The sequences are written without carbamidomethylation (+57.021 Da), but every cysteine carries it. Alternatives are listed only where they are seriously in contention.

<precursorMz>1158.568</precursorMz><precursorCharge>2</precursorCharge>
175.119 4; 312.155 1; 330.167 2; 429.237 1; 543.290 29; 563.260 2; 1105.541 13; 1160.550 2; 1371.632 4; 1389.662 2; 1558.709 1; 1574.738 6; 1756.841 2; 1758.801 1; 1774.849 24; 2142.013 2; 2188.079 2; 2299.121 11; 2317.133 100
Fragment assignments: 543.290 y5, 1105.541 y10, 1574.738 y14, 175.119 y1, 1371.632 y13-17, 2142.013 b20, 330.167 b3, 429.237 b4, 312.155 b3-18
Putative peptide: ESLVIAEWPADSGFRDPAAER 90%
PTMs: none | Calculated monoisotopic mass: 2315.1182 Da | Bond coverage: 6 of 20 | From protein: Valine--tRNA ligase (valS, A0ABY3Z8G7) | Position in protein: 714-734 | Species: Streptomyces rimosus | Observed mass: 2315.121 Da

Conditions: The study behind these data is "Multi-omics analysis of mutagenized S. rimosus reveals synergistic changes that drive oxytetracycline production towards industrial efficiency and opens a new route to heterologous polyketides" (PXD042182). Sampled organism(s): Streptomyces rimosus subsp. rimosus. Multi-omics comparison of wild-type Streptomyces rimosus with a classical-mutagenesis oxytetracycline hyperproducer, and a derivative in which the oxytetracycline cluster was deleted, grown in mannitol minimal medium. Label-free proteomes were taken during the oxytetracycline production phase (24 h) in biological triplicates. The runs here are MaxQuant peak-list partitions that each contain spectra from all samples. Sample conditions: material: cells. The digest was prepared with trypsin. Recorded on Q Exactive HF. Note that fragments of known charge are reported as if singly charged.